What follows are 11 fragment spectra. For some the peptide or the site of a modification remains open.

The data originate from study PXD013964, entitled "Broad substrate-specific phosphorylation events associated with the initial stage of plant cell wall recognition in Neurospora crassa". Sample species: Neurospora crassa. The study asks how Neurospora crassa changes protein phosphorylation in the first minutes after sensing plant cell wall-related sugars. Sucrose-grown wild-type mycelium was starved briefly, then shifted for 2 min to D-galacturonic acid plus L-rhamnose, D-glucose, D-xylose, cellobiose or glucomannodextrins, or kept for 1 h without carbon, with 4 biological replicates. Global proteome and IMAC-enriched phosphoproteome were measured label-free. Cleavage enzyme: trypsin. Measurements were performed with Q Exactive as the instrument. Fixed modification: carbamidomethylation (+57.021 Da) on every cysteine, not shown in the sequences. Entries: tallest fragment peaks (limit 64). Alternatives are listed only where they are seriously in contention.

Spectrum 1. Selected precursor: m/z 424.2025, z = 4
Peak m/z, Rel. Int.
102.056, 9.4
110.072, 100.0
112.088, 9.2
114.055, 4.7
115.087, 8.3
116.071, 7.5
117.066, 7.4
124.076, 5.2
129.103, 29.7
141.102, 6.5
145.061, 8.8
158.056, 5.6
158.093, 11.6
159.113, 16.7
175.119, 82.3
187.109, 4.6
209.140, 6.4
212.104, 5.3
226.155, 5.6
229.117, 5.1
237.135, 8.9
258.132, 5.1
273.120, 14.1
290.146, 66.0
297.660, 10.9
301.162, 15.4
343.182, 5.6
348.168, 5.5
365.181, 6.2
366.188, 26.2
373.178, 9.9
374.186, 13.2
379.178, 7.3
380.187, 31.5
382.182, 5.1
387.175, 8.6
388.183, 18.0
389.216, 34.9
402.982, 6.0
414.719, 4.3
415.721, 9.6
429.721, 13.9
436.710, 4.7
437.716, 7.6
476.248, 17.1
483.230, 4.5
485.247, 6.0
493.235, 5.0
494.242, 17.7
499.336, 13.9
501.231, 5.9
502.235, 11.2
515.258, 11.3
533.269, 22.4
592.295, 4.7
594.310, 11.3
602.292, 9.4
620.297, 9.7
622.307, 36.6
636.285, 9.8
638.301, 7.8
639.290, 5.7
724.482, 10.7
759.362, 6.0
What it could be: {"GSRPSH(+15.99)HVEASGSVDR": "30%", "GSRPSHH(+15.99)VEASGSVDR": "20%", "something unlisted": "50%"}
Annotation (first sequence): 110.072 Imm-H; 175.119 y(1); 290.146 y(2); 389.216 y(3); 533.269 y(5); 388.183 b(7)²⁺; 476.248 y(4); 159.113 int. SV-CO; 301.162 b(3); 273.120 y(2)-NH3; 158.093 y(1)-NH3; 515.258 y(5)-H2O; 502.235 b(9)²⁺; 620.297 y(6); 102.056 Imm-E; 602.292 y(6)-H2O; 112.088 Imm-R-NH3; 237.135 int. HV; 145.061 b(2); 638.301 b(6); 437.716 b(8)²⁺; 117.066 a(2); 379.178 b(7)-H2O²⁺; 209.140 int. HV-CO; 485.247 b(5); 229.117 int. VE; 258.132 y(5)-H2O²⁺; 493.235 b(9)-H2O²⁺; 187.109 int. SV

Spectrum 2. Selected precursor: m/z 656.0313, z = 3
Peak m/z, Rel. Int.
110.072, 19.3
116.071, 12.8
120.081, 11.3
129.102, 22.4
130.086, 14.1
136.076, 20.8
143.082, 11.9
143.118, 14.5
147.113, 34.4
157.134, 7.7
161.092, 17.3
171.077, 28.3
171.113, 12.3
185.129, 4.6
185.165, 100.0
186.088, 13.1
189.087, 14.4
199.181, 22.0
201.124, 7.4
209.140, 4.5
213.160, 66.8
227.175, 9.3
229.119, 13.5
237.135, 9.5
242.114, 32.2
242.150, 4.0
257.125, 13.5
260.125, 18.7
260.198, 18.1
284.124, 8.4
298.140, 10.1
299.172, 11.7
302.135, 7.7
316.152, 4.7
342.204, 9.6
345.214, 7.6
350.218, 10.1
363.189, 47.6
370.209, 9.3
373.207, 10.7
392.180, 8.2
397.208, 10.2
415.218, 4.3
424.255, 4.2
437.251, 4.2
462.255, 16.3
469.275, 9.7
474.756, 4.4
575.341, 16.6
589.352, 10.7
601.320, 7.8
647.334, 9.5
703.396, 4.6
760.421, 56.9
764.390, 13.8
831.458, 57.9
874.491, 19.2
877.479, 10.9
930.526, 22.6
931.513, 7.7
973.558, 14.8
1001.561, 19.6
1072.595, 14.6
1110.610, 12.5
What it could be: no reliable match

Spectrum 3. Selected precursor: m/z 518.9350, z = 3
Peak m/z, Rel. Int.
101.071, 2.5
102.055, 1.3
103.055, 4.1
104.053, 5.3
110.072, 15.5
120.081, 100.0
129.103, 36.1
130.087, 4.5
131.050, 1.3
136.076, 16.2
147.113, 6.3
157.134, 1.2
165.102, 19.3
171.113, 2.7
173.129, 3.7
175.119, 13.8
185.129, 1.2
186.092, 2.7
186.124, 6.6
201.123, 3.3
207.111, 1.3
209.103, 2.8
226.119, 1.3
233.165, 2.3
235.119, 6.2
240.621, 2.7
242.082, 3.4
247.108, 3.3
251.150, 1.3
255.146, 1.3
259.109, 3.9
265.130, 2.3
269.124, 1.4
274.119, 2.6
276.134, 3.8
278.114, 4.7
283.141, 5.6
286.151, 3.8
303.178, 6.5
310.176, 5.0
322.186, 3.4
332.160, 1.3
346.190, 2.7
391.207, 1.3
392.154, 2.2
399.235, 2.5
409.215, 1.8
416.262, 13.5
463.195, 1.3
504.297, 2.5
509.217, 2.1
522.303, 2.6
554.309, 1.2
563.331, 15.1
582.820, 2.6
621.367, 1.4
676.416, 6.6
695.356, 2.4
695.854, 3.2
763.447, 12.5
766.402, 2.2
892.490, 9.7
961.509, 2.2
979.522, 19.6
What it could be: {"FQN(+0.98)GKSESLFLQR": "95%"}
Backbone bonds with an ion: 11 of 12
Annotation: 120.081 Imm-F; 979.522 y(8); 563.331 y(4); 175.119 y(1); 416.262 y(3); 763.447 y(6); 892.490 y(7); 676.416 y(5); 186.124 int. GK; 303.178 y(2); 259.109 b(2)-NH3; 276.134 b(2); 286.151 y(2)-NH3; 173.129 int. SL-CO; 201.123 int. SL; 695.854 y(12)-NH3²⁺; 582.820 y(10)²⁺; 399.235 y(3)-NH3; 101.071 Imm-Q; 695.356 y(12)-H2O²⁺; 961.509 y(8)-H2O; 332.160 b(6)²⁺; 102.055 Imm-E; 554.309 y(9)²⁺

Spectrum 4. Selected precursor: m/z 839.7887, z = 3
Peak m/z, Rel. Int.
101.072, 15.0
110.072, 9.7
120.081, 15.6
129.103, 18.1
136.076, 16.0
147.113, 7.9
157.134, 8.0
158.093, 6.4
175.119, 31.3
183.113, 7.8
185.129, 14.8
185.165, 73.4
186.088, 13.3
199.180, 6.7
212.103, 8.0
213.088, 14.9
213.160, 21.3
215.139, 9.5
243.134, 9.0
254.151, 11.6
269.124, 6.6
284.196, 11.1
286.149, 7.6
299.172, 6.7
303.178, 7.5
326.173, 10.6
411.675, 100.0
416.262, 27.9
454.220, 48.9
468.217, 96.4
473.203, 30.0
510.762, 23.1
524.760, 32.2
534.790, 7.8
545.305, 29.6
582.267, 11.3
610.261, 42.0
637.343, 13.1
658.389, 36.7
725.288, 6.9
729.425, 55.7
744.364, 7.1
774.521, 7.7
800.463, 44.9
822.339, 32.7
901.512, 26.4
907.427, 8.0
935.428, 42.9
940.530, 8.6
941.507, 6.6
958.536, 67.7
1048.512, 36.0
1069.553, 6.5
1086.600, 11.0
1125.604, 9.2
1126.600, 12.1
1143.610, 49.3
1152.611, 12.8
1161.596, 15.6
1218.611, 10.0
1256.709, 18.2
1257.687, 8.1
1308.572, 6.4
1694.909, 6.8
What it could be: {"LVPPYDHPDIILGQGTAALELQR isolated at M+1": "99%"}
Backbone bonds with an ion: 12 of 22
Annotation: 185.165 a(2); 958.536 y(9); 729.425 y(6); 1143.610 y(11); 800.463 y(7); 610.261 int. PPYDH; 658.389 y(5); 175.119 y(1); 473.203 int. PPYD; 545.305 y(4); 416.262 y(3); 901.512 y(8); 213.160 b(2); 136.076 Imm-Y; 101.072 Imm-Q; 213.088 int. PD; 185.129 int. AL; 186.088 int. GQ; 1152.611 y(21)²⁺; 1126.600 y(11)-H2O isotope; 284.196 int. ILG; 1086.600 y(10); 326.173 int. PDI; 110.072 Imm-H; 215.139 int. LE-CO; 1125.604 y(11)-H2O; 243.134 int. LE; 940.530 y(9)-H2O; 157.134 int. AL-CO; 534.790 y(10)-H2O²⁺; 286.149 y(2)-NH3; 303.178 y(2); 725.288 int. PYDHPD; 299.172 int. LGQ; 941.507 y(9)-NH3; 158.093 y(1)-NH3

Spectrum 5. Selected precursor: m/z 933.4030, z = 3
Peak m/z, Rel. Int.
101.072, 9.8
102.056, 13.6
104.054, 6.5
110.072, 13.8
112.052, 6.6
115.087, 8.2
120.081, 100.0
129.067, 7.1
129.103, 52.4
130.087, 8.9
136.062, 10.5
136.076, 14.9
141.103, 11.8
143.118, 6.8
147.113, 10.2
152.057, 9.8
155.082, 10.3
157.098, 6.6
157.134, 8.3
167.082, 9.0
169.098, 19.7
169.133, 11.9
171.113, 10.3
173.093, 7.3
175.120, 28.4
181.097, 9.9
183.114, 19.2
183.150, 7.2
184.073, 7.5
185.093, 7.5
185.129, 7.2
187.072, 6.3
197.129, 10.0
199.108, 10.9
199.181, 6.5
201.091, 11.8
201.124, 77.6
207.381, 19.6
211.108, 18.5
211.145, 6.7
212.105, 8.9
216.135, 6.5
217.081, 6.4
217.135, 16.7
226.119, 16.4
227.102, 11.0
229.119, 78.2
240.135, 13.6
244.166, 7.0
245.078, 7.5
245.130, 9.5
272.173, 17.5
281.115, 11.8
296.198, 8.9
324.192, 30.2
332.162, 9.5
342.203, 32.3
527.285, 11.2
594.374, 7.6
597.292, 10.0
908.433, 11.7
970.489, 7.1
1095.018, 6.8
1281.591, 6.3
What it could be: {"EVLAPFSMSHTNGRT(+79.97)T(+79.97)PVDSKFSE isolated at M+1": "15%", "EVLAPFSMSHT(+79.97)NGRTT(+79.97)PVDSKFSE isolated at M+1": "10%", "EVLAPFSMS(+79.97)HTNGRTT(+79.97)PVDSKFSE isolated at M+1": "10%", "EVLAPFS(+79.97)MSHTNGRTT(+79.97)PVDSKFSE isolated at M+1": "10%", "something unlisted": "55%"}
Annotation (first sequence): 120.081 Imm-F; 229.119 b(2); 201.124 a(2); 342.203 b(3); 324.192 b(3)-H2O; 169.098 int. AP; 211.108 b(2)-H2O; 217.135 int. PF-CO; 110.072 Imm-H; 102.056 a(1); 169.133 int. PV-CO; 141.103 int. AP-CO; 908.433 y(8); 527.285 int. PVDSK; 597.292 y(5); 197.129 int. PV; 332.162 int. PFS; 245.130 int. PF; 157.134 int. LA-CO; 185.129 int. LA; 104.054 Imm-M; 216.135 int. SK; 217.081 y(2)-H2O

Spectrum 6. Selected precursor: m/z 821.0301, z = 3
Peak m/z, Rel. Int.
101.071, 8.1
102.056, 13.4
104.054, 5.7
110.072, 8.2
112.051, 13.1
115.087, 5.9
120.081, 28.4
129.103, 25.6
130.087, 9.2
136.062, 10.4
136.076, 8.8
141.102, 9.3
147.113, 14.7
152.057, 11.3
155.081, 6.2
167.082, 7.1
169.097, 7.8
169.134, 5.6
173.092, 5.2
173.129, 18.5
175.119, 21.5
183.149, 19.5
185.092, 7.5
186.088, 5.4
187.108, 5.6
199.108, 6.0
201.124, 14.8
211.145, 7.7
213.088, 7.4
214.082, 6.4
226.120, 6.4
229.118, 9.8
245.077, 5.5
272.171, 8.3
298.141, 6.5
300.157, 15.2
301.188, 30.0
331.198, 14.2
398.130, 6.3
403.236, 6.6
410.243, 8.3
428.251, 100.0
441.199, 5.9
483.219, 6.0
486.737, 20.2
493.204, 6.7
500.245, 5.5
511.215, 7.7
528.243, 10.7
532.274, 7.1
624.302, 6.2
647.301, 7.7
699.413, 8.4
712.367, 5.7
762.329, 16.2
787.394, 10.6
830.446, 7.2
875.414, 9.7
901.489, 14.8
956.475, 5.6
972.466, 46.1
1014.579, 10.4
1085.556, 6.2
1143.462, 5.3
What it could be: {"M(+15.99)S(+79.97)GLESQTDETVLPLDDEQGAK isolated at M+2": "25%", "M(+15.99)SGLESQTDET(+79.97)VLPLDDEQGAK isolated at M+2": "25%", "M(+15.99)SGLES(+79.97)QTDETVLPLDDEQGAK isolated at M+2": "25%", "M(+15.99)SGLESQT(+79.97)DETVLPLDDEQGAK isolated at M+2": "10%"}
Annotation (first sequence): 972.466 y(9); 129.103 y(1)-H2O; 486.737 y(9)²⁺; 762.329 y(7); 300.157 int. GLE; 201.124 y(2)-NH3; 147.113 y(1); 102.056 Imm-E; 875.414 y(8); 130.087 y(1)-NH3; 101.071 Imm-Q; 647.301 y(6); 532.274 y(5); 403.236 y(4); 1085.556 y(10); 441.199 int. PLDD; 104.054 Imm-M

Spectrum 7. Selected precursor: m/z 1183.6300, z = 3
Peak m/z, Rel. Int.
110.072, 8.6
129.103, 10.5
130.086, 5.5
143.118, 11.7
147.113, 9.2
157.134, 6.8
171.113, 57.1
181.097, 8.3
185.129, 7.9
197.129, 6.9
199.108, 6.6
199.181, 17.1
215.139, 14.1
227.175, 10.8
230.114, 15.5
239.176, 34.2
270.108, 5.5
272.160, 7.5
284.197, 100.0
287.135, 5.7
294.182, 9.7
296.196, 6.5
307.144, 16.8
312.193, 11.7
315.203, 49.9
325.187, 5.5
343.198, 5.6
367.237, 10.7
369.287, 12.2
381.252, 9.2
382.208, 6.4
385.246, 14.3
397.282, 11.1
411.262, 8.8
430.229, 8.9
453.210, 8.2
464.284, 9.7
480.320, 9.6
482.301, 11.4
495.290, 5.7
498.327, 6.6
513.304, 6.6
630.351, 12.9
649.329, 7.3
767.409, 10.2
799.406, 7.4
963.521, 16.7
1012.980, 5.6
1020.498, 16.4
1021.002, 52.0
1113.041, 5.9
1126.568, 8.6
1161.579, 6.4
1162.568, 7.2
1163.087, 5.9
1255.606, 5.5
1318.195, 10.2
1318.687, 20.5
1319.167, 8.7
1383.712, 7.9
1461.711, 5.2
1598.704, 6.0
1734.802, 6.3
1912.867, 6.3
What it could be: {"VAIITQGTEPTIVAIQGEDEVKEYPVHSIDPAK isolated at M+1": "90%", "VAIITQGTEPTIVAIQ(+0.98)GEDEVKEYPVHSIDPAK": "10%"}
Backbone bonds with an ion: 17 of 32
Annotation (first sequence): 284.197 b(3); 171.113 b(2); 1021.002 y(18)²⁺; 315.203 y(3); 1318.687 y(24)²⁺ isotope; 199.181 int. II-CO; 963.521 y(9); 230.114 int. TQ; 385.246 int. TIVA; 215.139 int. IT; 630.351 y(6); 369.287 a(4); 143.118 a(2); 312.193 int. PTI; 482.301 int. PTIVA; 397.282 b(4); 227.175 int. II; 129.103 y(1)-H2O; 767.409 y(7); 1318.195 y(24)²⁺; 294.182 int. PTI-H2O; 480.320 b(5)-H2O; 147.113 y(1); 430.229 y(4); 411.262 int. PTIV; 1126.568 y(10); 110.072 Imm-H; 181.097 int. PT-H2O; 453.210 int. HSID; 1383.712 y(12); 185.129 int. AI; 272.160 y(5)²⁺; 649.329 int. PVHSID; 197.129 int. PV; 157.134 int. AI-CO; 199.108 int. PT; 498.327 b(5); 1113.041 y(20)²⁺; 287.135 int. TQG; 343.198 int. ITQ; 325.187 int. ITQ-H2O; 130.086 y(1)-NH3; 1461.711 y(27)²⁺

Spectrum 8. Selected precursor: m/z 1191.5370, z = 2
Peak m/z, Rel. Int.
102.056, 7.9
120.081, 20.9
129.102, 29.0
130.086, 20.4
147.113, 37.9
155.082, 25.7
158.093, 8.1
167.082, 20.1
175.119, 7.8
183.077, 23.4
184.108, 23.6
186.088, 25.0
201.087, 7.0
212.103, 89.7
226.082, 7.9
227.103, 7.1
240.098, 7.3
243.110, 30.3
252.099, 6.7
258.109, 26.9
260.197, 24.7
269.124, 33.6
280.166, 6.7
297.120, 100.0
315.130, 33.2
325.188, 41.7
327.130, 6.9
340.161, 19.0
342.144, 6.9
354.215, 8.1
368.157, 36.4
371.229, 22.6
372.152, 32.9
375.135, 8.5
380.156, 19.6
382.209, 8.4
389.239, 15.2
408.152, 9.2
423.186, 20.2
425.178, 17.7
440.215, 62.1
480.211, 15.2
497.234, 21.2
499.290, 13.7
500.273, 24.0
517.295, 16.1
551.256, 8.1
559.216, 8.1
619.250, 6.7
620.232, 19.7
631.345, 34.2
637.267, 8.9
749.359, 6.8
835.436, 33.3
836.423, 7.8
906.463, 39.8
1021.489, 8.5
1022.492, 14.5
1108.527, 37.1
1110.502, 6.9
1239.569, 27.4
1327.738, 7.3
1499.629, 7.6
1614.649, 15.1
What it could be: {"EANAGPNLDMQMSDAGFNQEIK isolated at M+2": "95%"}
Backbone bonds with an ion: 12 of 21
Annotation: 297.120 b(3)-H2O; 212.103 int. PN; 440.215 int. PNLD; 325.188 int. PNL; 906.463 y(8); 147.113 y(1); 1108.527 y(10); 368.157 b(4)-H2O; 631.345 y(5); 269.124 int. GPN; 835.436 y(7); 315.130 b(3); 372.152 int. NQE; 243.110 int. NQ; 129.102 y(1)-H2O; 1239.569 y(11); 258.109 int. QE; 155.082 int. GP; 186.088 int. AN; 260.197 y(2); 500.273 y(4)-NH3; 184.108 int. PN-CO; 183.077 b(2)-H2O; 371.229 y(3)-H2O; 120.081 Imm-F; 130.086 y(1)-NH3; 340.161 int. NAGP; 425.178 b(5)-H2O; 517.295 y(4); 389.239 y(3); 1022.492 y(9) isotope; 499.290 y(4)-H2O; 375.135 int. DMQ; 1021.489 y(9); 382.209 int. GPNL; 158.093 int. AN-CO; 102.056 a(1); 240.098 int. QE-H2O; 201.087 b(2); 749.359 b(8)-H2O

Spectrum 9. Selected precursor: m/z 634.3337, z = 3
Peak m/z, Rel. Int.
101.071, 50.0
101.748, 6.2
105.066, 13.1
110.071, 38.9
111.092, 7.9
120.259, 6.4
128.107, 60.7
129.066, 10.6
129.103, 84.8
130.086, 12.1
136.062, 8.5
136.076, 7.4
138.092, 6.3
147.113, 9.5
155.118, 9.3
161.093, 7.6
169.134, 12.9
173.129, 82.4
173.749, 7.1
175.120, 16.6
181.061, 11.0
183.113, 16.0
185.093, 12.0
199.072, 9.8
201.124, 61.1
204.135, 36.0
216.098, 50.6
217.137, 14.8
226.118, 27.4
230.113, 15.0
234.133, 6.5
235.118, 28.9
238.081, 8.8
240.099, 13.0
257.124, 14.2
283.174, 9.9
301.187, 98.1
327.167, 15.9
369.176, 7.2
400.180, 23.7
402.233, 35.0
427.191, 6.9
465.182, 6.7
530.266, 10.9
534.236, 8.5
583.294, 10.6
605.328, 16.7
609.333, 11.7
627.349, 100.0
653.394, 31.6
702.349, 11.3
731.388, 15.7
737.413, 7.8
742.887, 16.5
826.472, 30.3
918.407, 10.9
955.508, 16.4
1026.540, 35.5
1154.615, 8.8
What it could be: {"VTSQTTQQAEAKPQTPGK isolated at M+1": "99%"}
Backbone bonds with an ion: 11 of 17
Annotation: 627.349 y(6); 301.187 y(3); 129.103 y(1)-H2O; 173.129 a(2); 201.124 b(2); 216.098 int. SQ; 101.071 Imm-Q; 204.135 y(2); 1026.540 y(10); 402.233 y(4); 826.472 y(8); 226.118 int. PQ; 400.180 int. QAEA; 742.887 y(14)²⁺; 955.508 y(9); 183.113 b(2)-H2O; 327.167 int. PQT; 230.113 int. QT; 257.124 int. QQ; 130.086 y(1)-NH3; 609.333 y(6)-H2O; 283.174 y(3)-H2O; 147.113 y(1); 1154.615 y(11)

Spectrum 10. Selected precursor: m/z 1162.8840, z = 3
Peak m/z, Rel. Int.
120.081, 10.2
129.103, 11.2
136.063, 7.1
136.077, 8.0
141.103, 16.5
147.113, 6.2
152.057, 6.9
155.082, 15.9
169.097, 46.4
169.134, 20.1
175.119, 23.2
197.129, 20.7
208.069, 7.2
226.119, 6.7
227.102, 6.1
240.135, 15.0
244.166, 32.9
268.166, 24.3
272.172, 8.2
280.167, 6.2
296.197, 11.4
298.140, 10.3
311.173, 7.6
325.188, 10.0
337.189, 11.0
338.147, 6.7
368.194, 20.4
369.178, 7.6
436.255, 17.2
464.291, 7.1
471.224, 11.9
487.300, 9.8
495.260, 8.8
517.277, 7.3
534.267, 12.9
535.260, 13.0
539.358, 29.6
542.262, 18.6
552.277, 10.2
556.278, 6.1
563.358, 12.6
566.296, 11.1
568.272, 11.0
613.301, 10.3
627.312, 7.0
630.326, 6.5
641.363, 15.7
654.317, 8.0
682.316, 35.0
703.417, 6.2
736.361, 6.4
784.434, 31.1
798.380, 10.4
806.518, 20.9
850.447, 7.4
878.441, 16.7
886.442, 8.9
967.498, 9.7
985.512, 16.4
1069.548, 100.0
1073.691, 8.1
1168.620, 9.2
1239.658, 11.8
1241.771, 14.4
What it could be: {"NGTTPVPT(+79.97)SGAAAAPN(+0.98)GTGAGSNTLAVPGMPAEAIQR isolated at M+1": "30%", "NGTTPVPT(+79.97)SGAAAAPNGTGAGSN(+0.98)TLAVPGMPAEAIQR isolated at M+1": "10%", "NGTT(+79.97)PVPTSGAAAAPNGTGAGSNTLAVPGMPAEAIQR isolated at M+2": "5%", "something unlisted": "55%"}
Annotation (first sequence): 1069.548 y(10); 784.434 y(7); 268.166 int. AVP; 175.119 y(1); 240.135 int. AAP; 471.224 b(5); 1239.658 y(12); 298.140 int. PAE; 552.277 b(6)-H2O; 325.188 int. AVPG; 487.300 y(4); 1168.620 y(11); 311.173 int. AAAP; 369.178 int. PAEA

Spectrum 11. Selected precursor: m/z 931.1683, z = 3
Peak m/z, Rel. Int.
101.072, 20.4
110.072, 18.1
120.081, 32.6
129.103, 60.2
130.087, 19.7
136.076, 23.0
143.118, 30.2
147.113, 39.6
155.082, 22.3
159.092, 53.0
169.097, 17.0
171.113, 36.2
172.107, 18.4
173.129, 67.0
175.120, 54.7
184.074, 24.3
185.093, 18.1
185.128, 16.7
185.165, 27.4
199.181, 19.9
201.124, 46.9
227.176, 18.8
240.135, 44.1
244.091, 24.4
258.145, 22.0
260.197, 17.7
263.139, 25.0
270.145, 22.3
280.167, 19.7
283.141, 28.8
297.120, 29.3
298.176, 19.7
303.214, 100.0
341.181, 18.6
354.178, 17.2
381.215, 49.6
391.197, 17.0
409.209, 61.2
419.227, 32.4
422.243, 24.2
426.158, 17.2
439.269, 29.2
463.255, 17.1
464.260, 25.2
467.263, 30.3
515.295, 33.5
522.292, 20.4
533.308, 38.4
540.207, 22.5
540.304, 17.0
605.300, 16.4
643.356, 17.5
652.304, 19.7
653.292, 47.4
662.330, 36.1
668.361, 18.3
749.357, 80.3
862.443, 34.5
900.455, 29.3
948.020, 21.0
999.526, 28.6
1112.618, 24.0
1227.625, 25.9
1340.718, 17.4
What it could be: {"QANENIIIALAGNKLDLVQEQPDKR isolated at M+1": "50%", "QANEN(+0.98)IIIALAGNKLDLVQEQPDKR": "15%", "QANENIIIALAGN(+0.98)KLDLVQEQPDKR": "10%", "QAN(+0.98)ENIIIALAGNKLDLVQEQPDKR": "5%", "something unlisted": "20%"}
Annotation (first sequence): 303.214 y(2); 175.120 y(1); 653.292 b(6)-NH3; 515.295 y(4); 297.120 b(3)-NH3; 900.455 y(7); 999.526 y(8); 1227.625 y(10); 1112.618 y(9); 540.207 b(5)-NH3; 948.020 y(17)²⁺; 101.072 a(1); 652.304 b(6)-H2O; 341.181 int. PDK; 172.107 a(2); 643.356 y(5); 1340.718 y(11); 426.158 b(4)-NH3